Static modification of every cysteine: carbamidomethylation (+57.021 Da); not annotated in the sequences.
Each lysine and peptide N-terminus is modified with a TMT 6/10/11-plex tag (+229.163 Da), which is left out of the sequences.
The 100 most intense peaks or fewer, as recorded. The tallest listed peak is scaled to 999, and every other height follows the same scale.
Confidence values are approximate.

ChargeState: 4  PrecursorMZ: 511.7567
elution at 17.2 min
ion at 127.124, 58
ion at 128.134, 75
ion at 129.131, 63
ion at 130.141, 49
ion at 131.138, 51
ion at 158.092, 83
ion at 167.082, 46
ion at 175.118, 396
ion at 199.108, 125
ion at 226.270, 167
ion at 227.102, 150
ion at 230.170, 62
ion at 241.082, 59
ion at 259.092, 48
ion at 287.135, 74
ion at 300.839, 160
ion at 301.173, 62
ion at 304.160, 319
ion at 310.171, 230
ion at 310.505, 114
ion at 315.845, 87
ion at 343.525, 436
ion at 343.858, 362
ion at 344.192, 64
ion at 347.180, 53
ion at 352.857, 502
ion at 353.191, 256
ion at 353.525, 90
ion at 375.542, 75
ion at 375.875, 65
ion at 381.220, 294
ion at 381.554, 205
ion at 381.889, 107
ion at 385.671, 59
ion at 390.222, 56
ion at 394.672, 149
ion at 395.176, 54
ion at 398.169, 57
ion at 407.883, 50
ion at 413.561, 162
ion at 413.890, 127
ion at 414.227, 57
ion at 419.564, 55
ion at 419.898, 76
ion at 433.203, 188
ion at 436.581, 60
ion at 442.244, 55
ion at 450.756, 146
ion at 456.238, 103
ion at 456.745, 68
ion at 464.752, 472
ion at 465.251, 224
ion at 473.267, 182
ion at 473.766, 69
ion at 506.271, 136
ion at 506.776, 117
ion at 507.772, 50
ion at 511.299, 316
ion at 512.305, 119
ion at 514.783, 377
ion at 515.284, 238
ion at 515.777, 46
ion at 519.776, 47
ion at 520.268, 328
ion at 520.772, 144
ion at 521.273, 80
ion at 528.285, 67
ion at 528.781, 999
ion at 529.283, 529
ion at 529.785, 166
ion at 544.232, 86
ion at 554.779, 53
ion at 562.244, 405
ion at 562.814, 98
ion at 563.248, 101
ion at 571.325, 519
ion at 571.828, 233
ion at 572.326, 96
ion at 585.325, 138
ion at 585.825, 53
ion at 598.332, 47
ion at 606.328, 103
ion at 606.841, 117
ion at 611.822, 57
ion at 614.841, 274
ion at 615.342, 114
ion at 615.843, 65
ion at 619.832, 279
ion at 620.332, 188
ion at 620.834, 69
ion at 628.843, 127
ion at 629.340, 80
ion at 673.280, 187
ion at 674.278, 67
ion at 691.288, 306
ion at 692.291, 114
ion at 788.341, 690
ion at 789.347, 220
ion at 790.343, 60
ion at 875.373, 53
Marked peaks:
- y1+ +R, 175.118
- y2+ +E, 304.160
- y3+ +E, 433.203
- y4+ +E, 562.244
- y5+ +E, 691.288
- y6+ +P, 788.341
- y6++, 394.672
- y7+ +S, 875.373
- b5++, 464.752
- b5+++, 310.171
- b6++ +Q, 528.781
- b6+++, 352.857
- b7++ +I, 585.325
- b8++ +S, 628.843
- b8+++, 419.564
- y1-NH3+, 158.092
- y2-NH3+, 287.135
- y4-H2O+, 544.232
- y5-H2O+, 673.280
- y6-H2O++, 385.671
- b5-NH3++, 456.238
- b6-H2O++, 519.776
- b6-NH3++, 520.268
- b8-H2O++, 619.832
- internal PE-CO, 199.108
- internal PE, 227.102
- internal EE-H2O, 241.082
- internal EE, 259.092
- intact tag, 230.170
- reporter, 127.124
- reporter, 128.134
- reporter, 129.131
- reporter, 130.141
- reporter, 131.138
- b5+++ iso1, 310.505
- b6+++ iso1, 353.191
- b6+++ iso2, 353.525
- y6++ iso1, 395.176
- b8+++ iso1, 419.898
- b5++ iso1, 465.251
- b6-NH3++ iso1, 520.772
- b6-NH3++ iso2, 521.273
- b6++ iso1, 529.283
- b6++ iso2, 529.785
- y4+ iso1, 563.248
- b7++ iso1, 585.825
- b8-H2O++ iso1, 620.332
- b8-H2O++ iso2, 620.834
- b8++ iso1, 629.340
- y5-H2O+ iso1, 674.278
- y5+ iso1, 692.291
- y6+ iso1, 789.347
- y6+ iso2, 790.343
Assignment: RRPCEQISPEEEER (99%)
Modifications: only the fixed ones; Chemical formula: C80[13C]4H139N26[15N]O30S; Explained intensity: 60%; Observed mass: 2042.998 Da; Residues the ladder does not order: R1-E5

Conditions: The sample derives from Homo sapiens. Sample conditions: strain: SaOS-2; material: osteosarcoma cells; tmt mix: MST4 overexpression and empty vector control, three replicates each. The proteins were cleaved with trypsin. For these measurements the instrument was Orbitrap Fusion and fragmentation was done by HCD.